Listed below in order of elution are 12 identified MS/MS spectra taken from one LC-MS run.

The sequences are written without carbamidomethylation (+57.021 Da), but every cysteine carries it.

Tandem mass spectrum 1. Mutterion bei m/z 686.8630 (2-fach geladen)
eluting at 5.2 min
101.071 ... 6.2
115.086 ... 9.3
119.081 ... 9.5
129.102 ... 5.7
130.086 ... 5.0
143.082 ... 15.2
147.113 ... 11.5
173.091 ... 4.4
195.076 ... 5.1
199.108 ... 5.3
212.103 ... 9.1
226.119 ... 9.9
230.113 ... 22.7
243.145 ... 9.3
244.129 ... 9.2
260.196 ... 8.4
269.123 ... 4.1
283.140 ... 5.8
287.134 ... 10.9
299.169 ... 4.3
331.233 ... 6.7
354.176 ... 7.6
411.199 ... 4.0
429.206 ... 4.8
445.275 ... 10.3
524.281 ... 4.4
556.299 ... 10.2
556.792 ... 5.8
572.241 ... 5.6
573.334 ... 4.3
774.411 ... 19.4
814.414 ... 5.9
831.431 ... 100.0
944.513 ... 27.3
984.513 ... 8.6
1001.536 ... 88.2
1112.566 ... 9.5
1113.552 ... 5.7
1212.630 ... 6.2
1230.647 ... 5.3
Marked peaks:
* 101.071 = imm. Q
* 115.086 = a(2)
* 129.102 = y(1)-H2O
* 130.086 = y(1)-NH3
* 143.082 = b(2)
* 147.113 = y(1)
* 173.091 = int. AT
* 212.103 = int. TQ-H2O
* 226.119 = b(3)-H2O
* 230.113 = int. TQ
* 244.129 = b(3)
* 260.196 = y(2)
* 269.123 = int. TQG-H2O
* 287.134 = int. TQG
* 299.169 = int. QGL
* 331.233 = y(3)
* 354.176 = b(4)-H2O
* 411.199 = b(5)-H2O
* 429.206 = b(5)
* 445.275 = y(4)
* 524.281 = b(6)-H2O
* 556.792 = y(11)-NH3 2+
* 573.334 = y(5)
* 774.411 = y(7)
* 831.431 = y(8)
* 944.513 = y(9)
* 984.513 = y(10)-NH3
* 1001.536 = y(10)
* 1112.566 = y(11)-NH3
* 1212.630 = y(12)-H2O
* 1230.647 = y(12)
Best match: AATQGLGSNQNALK (almost certain)

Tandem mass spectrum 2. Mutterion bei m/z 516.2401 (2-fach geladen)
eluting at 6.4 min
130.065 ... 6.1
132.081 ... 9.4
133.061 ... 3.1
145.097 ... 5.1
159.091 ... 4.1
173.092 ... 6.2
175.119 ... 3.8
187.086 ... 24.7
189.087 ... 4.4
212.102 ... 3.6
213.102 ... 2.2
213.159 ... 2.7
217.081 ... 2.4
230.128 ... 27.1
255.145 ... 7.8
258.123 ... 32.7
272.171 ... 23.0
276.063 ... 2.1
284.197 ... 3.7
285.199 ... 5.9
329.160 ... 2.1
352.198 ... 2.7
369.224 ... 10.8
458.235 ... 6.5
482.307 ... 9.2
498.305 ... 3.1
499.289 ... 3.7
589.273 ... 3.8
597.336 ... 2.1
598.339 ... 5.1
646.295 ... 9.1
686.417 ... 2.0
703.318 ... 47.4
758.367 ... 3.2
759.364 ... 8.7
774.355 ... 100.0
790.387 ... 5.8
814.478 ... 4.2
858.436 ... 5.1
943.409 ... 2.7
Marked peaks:
* 159.091 = imm. W
* 175.119 = y(1)
* 230.128 = a(2)
* 255.145 = y(2)-NH3
* 258.123 = b(2)
* 272.171 = y(2)
* 329.160 = b(3)
* 458.235 = y(4)
* 589.273 = y(5)
* 646.295 = y(6)
* 703.318 = y(7)
* 774.355 = y(8)
* 943.409 = y(9)-NH3
Best match: AWAGGMGEPR (almost certain)

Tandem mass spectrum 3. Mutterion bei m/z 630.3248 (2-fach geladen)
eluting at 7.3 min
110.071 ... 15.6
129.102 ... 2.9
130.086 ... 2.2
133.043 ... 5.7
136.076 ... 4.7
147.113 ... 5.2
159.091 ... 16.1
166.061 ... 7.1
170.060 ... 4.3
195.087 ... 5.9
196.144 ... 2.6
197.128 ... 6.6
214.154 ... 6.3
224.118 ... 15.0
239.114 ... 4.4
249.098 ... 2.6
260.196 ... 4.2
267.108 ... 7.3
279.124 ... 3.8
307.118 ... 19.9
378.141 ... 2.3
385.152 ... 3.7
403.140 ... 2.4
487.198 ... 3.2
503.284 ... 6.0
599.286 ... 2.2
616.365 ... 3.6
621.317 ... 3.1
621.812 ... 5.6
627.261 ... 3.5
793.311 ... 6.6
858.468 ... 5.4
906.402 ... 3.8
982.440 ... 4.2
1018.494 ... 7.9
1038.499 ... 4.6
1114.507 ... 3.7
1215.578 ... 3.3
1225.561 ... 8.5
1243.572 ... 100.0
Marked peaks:
* 129.102 = y(1)-H2O
* 130.086 = y(1)-NH3
* 133.043 = imm. C(cam)
* 147.113 = y(1)
* 214.154 = a(2)
* 260.196 = y(2)
* 385.152 = b(3)-NH3
* 503.284 = y(4)
* 616.365 = y(5)
* 621.317 = parent-H2O 2+
* 621.812 = parent-NH3 2+
* 858.468 = y(7)
* 982.440 = b(8)-H2O
* 1018.494 = y(8)
Best match: QLCNQINELK (almost certain)

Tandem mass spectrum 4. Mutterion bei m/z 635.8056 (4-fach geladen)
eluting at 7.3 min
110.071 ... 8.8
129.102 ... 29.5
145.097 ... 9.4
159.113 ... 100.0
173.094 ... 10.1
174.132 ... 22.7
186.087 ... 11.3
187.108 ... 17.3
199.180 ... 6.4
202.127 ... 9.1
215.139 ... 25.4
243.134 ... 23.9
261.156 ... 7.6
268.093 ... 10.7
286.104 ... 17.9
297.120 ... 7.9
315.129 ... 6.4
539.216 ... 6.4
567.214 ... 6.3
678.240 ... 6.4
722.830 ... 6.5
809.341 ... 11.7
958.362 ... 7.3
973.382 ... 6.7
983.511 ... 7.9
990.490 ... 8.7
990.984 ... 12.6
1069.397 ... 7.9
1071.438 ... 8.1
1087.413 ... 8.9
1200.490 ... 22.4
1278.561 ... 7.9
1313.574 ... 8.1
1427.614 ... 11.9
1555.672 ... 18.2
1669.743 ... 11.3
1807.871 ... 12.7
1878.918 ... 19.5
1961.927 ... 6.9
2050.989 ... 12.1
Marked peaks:
* 110.071 = imm. H
* 129.102 = y(1)-H2O
* 159.113 = a(2)
* 187.108 = b(2)
* 261.156 = y(2)
* 983.511 = y(8)
* 990.490 = y(17) 2+
* 990.984 = y(17) 2+ isotope
* 1807.871 = b(17)
* 1878.918 = y(16)
* 1961.927 = y(17)-H2O
* 2050.989 = y(18)
Best match: SVDSTATADDTHKLDHINMNLNK (highly likely)

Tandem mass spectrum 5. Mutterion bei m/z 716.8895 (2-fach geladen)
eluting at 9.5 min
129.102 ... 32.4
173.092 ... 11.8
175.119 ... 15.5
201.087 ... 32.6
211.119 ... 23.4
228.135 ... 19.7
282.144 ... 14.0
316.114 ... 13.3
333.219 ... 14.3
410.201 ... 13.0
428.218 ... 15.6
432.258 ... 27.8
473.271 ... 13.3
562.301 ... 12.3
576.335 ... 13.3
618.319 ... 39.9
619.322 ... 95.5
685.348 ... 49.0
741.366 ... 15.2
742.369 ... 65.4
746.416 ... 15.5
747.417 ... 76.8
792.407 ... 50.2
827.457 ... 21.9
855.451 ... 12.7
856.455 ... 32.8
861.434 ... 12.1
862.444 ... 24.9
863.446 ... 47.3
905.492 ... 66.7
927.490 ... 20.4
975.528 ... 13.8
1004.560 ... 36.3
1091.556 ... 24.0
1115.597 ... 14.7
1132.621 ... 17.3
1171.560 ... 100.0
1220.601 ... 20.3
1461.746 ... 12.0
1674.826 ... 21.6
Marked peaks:
* 129.102 = y(1)-H2O
* 173.092 = a(2)
* 201.087 = b(2)
* 282.144 = b(3)-H2O
* 410.201 = b(4)-H2O
* 428.218 = b(4)
* 576.335 = y(6)
* 792.407 = y(8)
* 905.492 = y(9)
* 1004.560 = y(10)
* 1115.597 = y(11)-NH3
* 1132.621 = y(11)
Best match: EAVQVLSESGVSVK via the M+1 peak (highly likely)

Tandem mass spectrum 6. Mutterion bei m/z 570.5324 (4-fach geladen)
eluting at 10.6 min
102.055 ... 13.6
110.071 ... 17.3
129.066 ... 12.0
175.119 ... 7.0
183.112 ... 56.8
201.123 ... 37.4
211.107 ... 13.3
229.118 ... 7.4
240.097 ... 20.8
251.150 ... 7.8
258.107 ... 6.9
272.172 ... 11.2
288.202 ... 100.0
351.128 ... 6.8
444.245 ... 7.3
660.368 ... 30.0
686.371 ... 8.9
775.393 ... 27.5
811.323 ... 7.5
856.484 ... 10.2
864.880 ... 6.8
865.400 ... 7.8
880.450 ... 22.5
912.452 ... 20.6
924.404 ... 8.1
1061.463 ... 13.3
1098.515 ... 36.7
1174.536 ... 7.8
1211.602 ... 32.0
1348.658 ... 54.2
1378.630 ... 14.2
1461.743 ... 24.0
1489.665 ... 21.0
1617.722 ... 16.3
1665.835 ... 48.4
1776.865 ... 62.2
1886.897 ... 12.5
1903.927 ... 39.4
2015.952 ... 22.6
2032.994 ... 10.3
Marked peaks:
* 102.055 = a(1)
* 110.071 = imm. H
* 175.119 = y(1)
* 201.123 = a(2)
* 211.107 = b(2)-H2O
* 229.118 = b(2)
* 240.097 = int. EQ-H2O
* 251.150 = int. LH
* 258.107 = int. EQ
* 288.202 = y(2)
* 660.368 = y(6)
* 775.393 = y(7)
* 912.452 = y(8)
* 1098.515 = y(10)
* 1211.602 = y(11)
* 1348.658 = y(12)
* 1461.743 = y(13)
* 1665.835 = y(15)
* 1776.865 = y(16)-NH3
* 1903.927 = y(17)-H2O
* 2032.994 = y(18)-H2O
Best match: EVEQQGFLHLGEHDGSLDLR (almost certain)

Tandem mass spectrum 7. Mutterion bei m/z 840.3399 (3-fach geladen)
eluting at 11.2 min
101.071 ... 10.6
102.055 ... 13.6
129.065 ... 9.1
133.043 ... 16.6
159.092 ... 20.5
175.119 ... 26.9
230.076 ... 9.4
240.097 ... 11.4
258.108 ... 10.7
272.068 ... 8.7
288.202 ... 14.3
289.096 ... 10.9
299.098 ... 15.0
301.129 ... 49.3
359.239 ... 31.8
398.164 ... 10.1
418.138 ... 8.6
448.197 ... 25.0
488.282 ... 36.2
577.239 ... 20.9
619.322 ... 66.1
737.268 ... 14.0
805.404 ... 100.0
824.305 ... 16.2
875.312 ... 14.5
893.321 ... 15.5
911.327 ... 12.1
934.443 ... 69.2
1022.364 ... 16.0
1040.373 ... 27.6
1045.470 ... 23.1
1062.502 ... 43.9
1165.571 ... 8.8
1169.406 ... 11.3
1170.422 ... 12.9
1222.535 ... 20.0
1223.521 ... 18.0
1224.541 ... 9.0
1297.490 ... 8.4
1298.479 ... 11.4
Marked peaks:
* 101.071 = imm. Q
* 102.055 = imm. E
* 133.043 = imm. C(cam)
* 159.092 = imm. W
* 175.119 = y(1)
* 240.097 = int. EQ-H2O
* 258.108 = int. EQ
* 288.202 = y(2)
* 289.096 = int. QC
* 301.129 = b(2)
* 359.239 = y(3)
* 418.138 = int. EQC
* 448.197 = b(3)
* 488.282 = y(4)
* 577.239 = b(4)
* 619.322 = y(5)
* 737.268 = b(5)
* 805.404 = y(6)
* 824.305 = b(6)
* 893.321 = b(7)-H2O
* 911.327 = b(7)
* 934.443 = y(7)
* 1022.364 = b(8)-H2O
* 1040.373 = b(8)
* 1045.470 = y(8)-NH3
* 1062.502 = y(8)
* 1222.535 = y(9)
Best match: YHFECSSEEQCQEWMEALR (almost certain)

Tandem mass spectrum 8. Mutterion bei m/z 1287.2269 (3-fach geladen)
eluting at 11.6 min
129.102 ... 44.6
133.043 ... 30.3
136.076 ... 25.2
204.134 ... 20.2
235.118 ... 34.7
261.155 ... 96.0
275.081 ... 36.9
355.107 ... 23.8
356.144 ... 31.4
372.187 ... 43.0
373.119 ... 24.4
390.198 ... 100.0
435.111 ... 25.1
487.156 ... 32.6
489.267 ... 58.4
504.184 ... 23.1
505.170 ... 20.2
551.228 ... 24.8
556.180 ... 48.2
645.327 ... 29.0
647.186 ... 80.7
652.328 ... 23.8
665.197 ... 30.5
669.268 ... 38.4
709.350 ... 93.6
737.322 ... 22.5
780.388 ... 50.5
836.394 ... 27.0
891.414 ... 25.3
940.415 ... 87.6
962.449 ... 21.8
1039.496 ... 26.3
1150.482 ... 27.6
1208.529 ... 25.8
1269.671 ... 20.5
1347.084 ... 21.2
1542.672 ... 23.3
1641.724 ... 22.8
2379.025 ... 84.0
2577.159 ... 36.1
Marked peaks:
* 129.102 = y(1)-H2O
* 133.043 = imm. C(cam)
* 136.076 = imm. Y
* 204.134 = y(2)
* 235.118 = int. PH
* 261.155 = y(3)
* 275.081 = int. CN
* 356.144 = int. PEE
* 372.187 = y(4)-H2O
* 373.119 = b(3)-H2O
* 390.198 = y(4)
* 435.111 = int. CNC
* 487.156 = b(4)-H2O
* 489.267 = y(5)
* 505.170 = b(4)
* 551.228 = int. NCLY
* 647.186 = b(5)-H2O
* 652.328 = y(6)
* 665.197 = b(5)
* 709.350 = y(7)
* 737.322 = int. PEEPHF
* 780.388 = y(8)
* 940.415 = y(9)
* 1039.496 = y(10)
* 1641.724 = y(15)
* 2577.159 = y(23)
Best match: ETCNCLYNIDAKPEEPHFVQEDMVCAGYVEGGK (highly likely)

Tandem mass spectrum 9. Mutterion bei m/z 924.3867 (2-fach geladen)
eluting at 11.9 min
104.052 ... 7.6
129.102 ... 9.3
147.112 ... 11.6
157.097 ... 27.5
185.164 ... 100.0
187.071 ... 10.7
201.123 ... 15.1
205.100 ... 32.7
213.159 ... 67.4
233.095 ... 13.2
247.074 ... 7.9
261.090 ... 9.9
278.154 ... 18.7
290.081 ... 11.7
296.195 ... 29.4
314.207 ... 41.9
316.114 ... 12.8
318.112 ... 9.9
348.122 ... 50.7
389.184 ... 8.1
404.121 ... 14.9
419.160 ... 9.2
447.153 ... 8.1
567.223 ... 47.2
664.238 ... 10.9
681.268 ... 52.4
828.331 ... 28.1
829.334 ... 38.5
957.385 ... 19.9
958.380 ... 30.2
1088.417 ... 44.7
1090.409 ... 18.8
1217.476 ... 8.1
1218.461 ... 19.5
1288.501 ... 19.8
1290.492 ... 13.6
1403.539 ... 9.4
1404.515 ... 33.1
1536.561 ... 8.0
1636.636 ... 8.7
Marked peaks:
* 104.052 = imm. M
* 129.102 = y(1)-H2O
* 147.112 = y(1)
* 185.164 = a(2)
* 187.071 = int. DA
* 201.123 = int. VT
* 205.100 = int. TM-CO
* 213.159 = b(2)
* 233.095 = int. TM
* 247.074 = int. MD
* 261.090 = int. EM
* 278.154 = y(2)
* 290.081 = int. CE
* 296.195 = b(3)-H2O
* 314.207 = b(3)
* 316.114 = int. DAE
* 318.112 = int. MDA
* 348.122 = int. TMD
* 389.184 = y(3)-H2O
* 404.121 = int. NCE
* 419.160 = int. TMDA
* 447.153 = int. MDAE
* 567.223 = y(4)
* 664.238 = y(5)-NH3
* 681.268 = y(5)
* 828.331 = y(6)
* 957.385 = y(7)
* 1088.417 = y(8)
* 1217.476 = y(9)
* 1288.501 = y(10)
* 1403.539 = y(11)
Best match: IVTMDAEMEFNCEMK (almost certain)

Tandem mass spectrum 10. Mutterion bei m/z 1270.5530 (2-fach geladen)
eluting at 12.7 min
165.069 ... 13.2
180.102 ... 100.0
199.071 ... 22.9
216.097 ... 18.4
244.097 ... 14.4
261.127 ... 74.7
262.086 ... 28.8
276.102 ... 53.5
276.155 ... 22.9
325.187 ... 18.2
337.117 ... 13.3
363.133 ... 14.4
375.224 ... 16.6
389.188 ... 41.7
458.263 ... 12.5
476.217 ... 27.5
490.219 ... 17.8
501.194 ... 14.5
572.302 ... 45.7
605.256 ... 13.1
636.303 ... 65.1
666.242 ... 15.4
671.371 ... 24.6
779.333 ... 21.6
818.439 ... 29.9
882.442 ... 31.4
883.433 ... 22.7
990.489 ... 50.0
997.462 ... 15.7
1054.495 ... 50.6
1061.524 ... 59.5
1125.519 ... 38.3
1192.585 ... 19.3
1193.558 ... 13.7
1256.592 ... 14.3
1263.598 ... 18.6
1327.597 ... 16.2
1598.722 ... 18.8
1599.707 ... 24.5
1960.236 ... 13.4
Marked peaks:
* 261.127 = b(2)
* 276.155 = y(2)
* 325.187 = b(3)-CH4SO
* 363.133 = int. M[Oxidation]QS
* 375.224 = y(3)
* 389.188 = b(3)
* 458.263 = y(4)-CH4SO
* 476.217 = b(4)
* 572.302 = y(5)-CH4SO
* 636.303 = y(5)
* 671.371 = y(6)-CH4SO
* 779.333 = b(7)
* 818.439 = y(7)-CH4SO
* 882.442 = y(7)
* 990.489 = y(9)-CH4SO
* 997.462 = y(8)
* 1054.495 = y(9)
* 1061.524 = y(10)-CH4SO
* 1125.519 = y(10)
* 1263.598 = y(12)-CH4SO
* 1327.597 = y(12)
* 1598.722 = y(15)-CH4SO
Best match: IM[Oxidation]QSSSEVGYDAMAGDFVNM[Oxidation]VEK (almost certain)

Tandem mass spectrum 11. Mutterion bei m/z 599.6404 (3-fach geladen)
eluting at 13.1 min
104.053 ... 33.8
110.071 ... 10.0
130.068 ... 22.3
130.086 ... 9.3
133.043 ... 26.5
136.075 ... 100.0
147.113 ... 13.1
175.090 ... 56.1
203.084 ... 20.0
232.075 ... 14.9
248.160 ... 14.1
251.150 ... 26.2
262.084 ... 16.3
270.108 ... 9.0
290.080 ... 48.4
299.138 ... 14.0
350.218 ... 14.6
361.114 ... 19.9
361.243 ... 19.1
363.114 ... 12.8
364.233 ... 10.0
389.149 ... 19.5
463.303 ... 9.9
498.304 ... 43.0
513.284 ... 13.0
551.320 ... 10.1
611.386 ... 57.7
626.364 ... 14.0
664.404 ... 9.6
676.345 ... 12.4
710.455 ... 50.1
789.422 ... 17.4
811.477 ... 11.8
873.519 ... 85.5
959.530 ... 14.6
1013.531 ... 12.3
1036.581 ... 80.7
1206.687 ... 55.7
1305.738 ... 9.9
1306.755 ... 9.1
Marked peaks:
* 104.053 = imm. M
* 110.071 = imm. H
* 130.086 = y(1)-NH3
* 133.043 = imm. C(cam)
* 136.075 = imm. Y
* 147.113 = y(1)
* 175.090 = a(2)
* 203.084 = b(2)
* 232.075 = int. AC
* 248.160 = y(2)
* 251.150 = int. LH
* 262.084 = int. CE-CO
* 290.080 = int. CE
* 350.218 = int. VLH
* 361.114 = int. ACE
* 361.243 = y(3)
* 363.114 = b(3)
* 364.233 = int. LHI
* 389.149 = int. CEV
* 463.303 = int. VLHI
* 498.304 = y(4)
* 513.284 = int. YVLH
* 611.386 = y(5)
* 710.455 = y(6)
* 873.519 = y(7)
* 1036.581 = y(8)
* 1206.687 = y(10)
Best match: MACEVGLYYVLHITK (almost certain)

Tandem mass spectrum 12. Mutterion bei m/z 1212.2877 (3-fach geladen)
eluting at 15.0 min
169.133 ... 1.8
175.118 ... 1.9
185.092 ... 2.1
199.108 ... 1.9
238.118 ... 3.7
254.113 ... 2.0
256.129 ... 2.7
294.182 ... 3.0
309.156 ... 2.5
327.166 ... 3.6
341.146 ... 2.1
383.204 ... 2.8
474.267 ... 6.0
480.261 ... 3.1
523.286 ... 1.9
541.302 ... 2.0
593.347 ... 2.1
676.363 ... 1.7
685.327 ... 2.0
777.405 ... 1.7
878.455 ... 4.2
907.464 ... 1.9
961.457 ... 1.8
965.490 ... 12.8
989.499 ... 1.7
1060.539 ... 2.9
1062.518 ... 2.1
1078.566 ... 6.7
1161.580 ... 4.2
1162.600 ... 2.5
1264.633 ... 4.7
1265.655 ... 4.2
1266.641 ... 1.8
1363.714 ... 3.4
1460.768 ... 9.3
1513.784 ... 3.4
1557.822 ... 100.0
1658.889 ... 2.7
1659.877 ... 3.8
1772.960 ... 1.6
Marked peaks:
* 169.133 = a(2)
* 175.118 = y(1)
* 185.092 = int. PS
* 199.108 = int. PT
* 238.118 = int. PGT-H2O
* 256.129 = int. PGT
* 294.182 = int. PPV
* 327.166 = int. PGTA
* 383.204 = int. PVW
* 474.267 = y(4)
* 480.261 = int. PPVW
* 593.347 = int. PPVWI
* 676.363 = y(6)
* 777.405 = y(7)
* 878.455 = y(8)
* 965.490 = y(9)
* 989.499 = b(10)-H2O
* 1060.539 = b(11)-H2O
* 1078.566 = y(10)
* 1161.580 = b(12)-H2O
* 1264.633 = y(11)
* 1363.714 = y(12)
* 1460.768 = y(13)
* 1557.822 = y(14)
* 1658.889 = y(15)
Best match: VPTTTTTGFTATPSSSPGTALTPPVWISTTTTPTTR (highly likely)

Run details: Cell lysates digested, peptides fractionated into many fractions (possibly stable isotope labelled), analysed by LC-MS/MS on an Orbitrap Fusion Lumos; reanalysed with MaxQuant. Recorded for this sample: material: cells. Digestion protease: trypsin. Instrument used: Orbitrap Fusion Lumos.